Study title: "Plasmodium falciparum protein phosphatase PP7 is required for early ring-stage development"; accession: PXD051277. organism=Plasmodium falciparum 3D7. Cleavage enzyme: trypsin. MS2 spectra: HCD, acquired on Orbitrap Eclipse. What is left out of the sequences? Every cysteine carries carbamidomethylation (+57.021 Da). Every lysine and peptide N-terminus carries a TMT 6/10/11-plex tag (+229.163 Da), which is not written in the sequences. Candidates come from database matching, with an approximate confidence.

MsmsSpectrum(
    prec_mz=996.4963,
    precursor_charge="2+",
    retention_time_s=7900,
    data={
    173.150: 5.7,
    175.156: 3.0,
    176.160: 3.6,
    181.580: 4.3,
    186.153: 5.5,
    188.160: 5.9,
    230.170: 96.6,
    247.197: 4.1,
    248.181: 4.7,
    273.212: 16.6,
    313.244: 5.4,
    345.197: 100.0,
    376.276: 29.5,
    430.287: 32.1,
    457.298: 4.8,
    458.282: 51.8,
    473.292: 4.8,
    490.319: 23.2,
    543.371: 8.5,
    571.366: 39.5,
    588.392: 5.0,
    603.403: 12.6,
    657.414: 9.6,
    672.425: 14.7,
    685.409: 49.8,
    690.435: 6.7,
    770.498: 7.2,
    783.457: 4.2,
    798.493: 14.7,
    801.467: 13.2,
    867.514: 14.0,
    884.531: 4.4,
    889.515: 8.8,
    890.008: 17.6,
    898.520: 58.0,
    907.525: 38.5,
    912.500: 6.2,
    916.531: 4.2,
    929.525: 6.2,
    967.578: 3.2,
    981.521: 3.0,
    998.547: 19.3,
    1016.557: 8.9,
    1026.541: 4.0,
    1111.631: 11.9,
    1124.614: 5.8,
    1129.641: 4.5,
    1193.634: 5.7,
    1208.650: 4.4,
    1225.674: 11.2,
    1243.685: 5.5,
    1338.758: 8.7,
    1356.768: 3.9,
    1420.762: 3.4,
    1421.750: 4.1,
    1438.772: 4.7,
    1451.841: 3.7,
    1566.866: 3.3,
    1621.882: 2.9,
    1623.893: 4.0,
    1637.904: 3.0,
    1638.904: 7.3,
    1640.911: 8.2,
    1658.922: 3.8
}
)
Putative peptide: DILNLS(ph)QES(ph)LNK
P(correct): 0.99
Mods: phosphorylation on S6 and phosphorylation on S9 | Molecular formula: C74[13C]8H142N18[15N]2O32P2 | Theoretical neutral mass: 1990.9783 Da | Bonds covered: 8 of 11 | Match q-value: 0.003 | Source protein: AP2 domain transcription factor, putative (PF3D7_1107800, Q8IIS4) | Residues: 1236-1247 | Residues whose order the peaks leave open: S6-S9
Interpreted peaks: 230.17: whole tag | 345.20: b1 | 376.28: y1 | 430.29: a2 | 458.28: b2 | 473.29: y2-17 | 490.32: y2 | 543.37: a3 | 571.37: b3 | 603.40: y3 | 657.41: a4 | 672.43: y4-98 | 685.41: b4 | 770.50: a5 | 798.49: b5 | 801.47: y5-98 | 867.51: b6-98 | 929.53: y6-98 | 1124.61: b8-98